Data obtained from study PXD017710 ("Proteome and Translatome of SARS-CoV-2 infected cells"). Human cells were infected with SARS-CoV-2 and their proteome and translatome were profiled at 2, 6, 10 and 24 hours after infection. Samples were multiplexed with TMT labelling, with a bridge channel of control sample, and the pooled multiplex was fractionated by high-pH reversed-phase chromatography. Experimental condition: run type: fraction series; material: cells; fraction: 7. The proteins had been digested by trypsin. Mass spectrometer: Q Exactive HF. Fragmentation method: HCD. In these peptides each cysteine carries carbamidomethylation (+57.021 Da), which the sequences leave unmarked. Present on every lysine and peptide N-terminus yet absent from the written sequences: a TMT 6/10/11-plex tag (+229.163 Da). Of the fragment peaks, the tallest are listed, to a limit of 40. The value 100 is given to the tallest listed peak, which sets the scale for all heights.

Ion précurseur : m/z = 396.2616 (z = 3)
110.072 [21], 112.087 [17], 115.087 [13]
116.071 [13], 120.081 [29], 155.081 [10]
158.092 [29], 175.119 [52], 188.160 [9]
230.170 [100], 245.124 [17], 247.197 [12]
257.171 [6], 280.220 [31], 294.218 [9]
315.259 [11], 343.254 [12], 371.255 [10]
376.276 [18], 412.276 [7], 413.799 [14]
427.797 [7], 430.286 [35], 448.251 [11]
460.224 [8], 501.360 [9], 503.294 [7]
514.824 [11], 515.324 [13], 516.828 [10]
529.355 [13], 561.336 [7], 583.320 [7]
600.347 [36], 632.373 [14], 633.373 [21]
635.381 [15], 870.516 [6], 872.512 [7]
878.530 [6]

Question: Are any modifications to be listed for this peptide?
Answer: No, nothing to report.

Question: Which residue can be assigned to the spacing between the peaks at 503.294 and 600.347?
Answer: Peak-to-peak difference 97.053; matches proline (P), residue mass 97.053.

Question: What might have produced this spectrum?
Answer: KPGLTGR - 99%

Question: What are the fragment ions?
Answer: 112.087: imm. R-NH3, 158.092: y1-NH3+, 175.119: y1+, 230.170: cleaved tag, 294.218: b1++, 371.255: b3++, 427.797: b4++, 503.294: y5+, 583.320: y6-NH3+, 600.347: y6+